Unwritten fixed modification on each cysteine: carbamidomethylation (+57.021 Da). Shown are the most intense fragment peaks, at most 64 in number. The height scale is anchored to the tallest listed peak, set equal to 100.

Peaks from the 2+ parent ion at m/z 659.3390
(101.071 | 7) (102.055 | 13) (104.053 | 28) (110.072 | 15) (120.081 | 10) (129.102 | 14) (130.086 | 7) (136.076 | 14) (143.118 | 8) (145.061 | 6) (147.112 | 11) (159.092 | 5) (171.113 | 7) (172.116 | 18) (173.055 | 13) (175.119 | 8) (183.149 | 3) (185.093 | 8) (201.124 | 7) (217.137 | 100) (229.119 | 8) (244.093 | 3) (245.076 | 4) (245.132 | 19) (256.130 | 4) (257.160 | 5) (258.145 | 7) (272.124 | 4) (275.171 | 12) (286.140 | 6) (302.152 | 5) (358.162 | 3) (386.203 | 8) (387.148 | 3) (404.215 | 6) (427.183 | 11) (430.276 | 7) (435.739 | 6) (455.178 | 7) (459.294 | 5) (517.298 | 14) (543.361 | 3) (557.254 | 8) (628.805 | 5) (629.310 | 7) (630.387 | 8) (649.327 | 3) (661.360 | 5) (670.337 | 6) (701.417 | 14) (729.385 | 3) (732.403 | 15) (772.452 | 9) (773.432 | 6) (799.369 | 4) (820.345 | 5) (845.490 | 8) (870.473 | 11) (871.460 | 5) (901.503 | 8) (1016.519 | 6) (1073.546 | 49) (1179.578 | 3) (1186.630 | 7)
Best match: MLGDEAALLEQK, probability 99%
Chemical formula: C56H96N14O20S
Precursor error: -0.9 ppm
Bonds covered: 11 of 11
Protein's organism: Homo sapiens
Precursor neutral mass: 1316.663 Da
Stretches of unproven order: none
Fragment annotation:
  101.071 imm(Q)
  102.055 imm(E)
  104.053 imm(M)
  129.102 y1-H2O
  130.086 y1-NH3
  143.118 LG-CO internal
  145.061 GD-CO internal
  147.112 y1
  171.113 LG internal
  173.055 GD internal
  217.137 a2
  245.076 DE internal
  245.132 b2
  257.160 y2-H2O
  258.145 y2-NH3
  272.124 EAA internal
  275.171 y2
  286.140 LGD internal
  302.152 b3
  386.203 y3-H2O
  387.148 DEAA internal
  404.215 y3
  517.298 y4
  630.387 y5
  701.417 y6
  772.452 y7
  901.503 y8
  1016.519 y9
  1073.546 y10
  1186.630 y11

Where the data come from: Sample: Homo sapiens. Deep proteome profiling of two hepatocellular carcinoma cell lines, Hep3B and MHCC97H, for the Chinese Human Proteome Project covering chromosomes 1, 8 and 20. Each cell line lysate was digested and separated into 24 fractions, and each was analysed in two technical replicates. Sample conditions: run type: fraction series; strain: Hep3B; material: cells; health: hepatocellular carcinoma; method: Q Exactive, data-dependent LC-MS/MS; fraction: fraction 24. Precursor fragmentation: HCD.